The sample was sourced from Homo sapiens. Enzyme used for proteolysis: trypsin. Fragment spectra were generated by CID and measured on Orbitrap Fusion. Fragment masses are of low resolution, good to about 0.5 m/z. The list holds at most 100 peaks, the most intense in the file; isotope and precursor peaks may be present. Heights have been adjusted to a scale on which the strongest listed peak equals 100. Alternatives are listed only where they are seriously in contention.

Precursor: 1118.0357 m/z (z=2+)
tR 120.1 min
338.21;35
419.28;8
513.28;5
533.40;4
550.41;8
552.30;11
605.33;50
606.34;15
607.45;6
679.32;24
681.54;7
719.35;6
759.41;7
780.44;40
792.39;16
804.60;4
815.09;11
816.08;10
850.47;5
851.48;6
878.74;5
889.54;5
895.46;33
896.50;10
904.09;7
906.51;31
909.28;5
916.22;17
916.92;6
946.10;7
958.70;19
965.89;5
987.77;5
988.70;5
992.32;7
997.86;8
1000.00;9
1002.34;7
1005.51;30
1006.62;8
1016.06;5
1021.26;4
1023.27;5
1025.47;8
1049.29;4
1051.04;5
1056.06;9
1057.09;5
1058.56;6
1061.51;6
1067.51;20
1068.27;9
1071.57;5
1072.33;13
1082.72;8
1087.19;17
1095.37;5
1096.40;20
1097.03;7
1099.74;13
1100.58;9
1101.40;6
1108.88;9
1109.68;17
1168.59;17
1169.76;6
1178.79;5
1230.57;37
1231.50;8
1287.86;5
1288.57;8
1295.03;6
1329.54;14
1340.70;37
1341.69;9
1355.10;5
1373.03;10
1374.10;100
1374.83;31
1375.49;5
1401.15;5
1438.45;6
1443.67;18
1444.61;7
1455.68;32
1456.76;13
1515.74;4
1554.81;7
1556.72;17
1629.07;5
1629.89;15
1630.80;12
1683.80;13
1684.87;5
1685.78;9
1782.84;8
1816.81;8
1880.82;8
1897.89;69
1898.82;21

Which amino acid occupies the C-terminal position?
Arginine, symbol R.

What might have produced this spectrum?
(tmtpro)-NMELNVYGDDVEVDYR 99%

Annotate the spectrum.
{"338.21": "y2 +YR", "552.30": "y4 +VD", "780.44": "y6 +VE", "895.46": "y7 +D", "1067.51": "y9 +GD", "1230.57": "y10 +Y", "1329.54": "y11 +V", "1443.67": "y12 +N", "1556.72": "y13 +L", "1685.78": "y14 +E", "1816.81": "y15 +M", "419.28": "b1 +(tmtpro)-N", "550.41": "b2 +M", "679.32": "b3 +E", "792.39": "b4 +L", "906.51": "b5 +N", "1005.51": "b6 +V", "1168.59": "b7 +Y", "1340.70": "b9 +GD", "1455.68": "b10 +D", "1554.81": "b11 +V", "1683.80": "b12 +E", "1782.84": "b13 +V", "1897.89": "b14 +D", "533.40": "b2-NH3", "889.54": "b5-NH3", "1880.82": "b14-NH3", "1108.88": "precursor-H2O^2+", "896.50": "y7 isotope", "1006.62": "b6 isotope", "1169.76": "b7 isotope", "1231.50": "y10 isotope", "1341.69": "b9 isotope", "1444.61": "y12 isotope", "1456.76": "b10 isotope", "1684.87": "b12 isotope", "1898.82": "b14 isotope"}

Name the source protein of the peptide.
GPI-anchor transamidase (PIGK, Q92643), residues 107 to 122.

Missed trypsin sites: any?
Missed sites: 0.

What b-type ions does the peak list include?
b1, b2, b3, b4, b5, b6, b7, b9, b10, b11, b12, b13 and b14.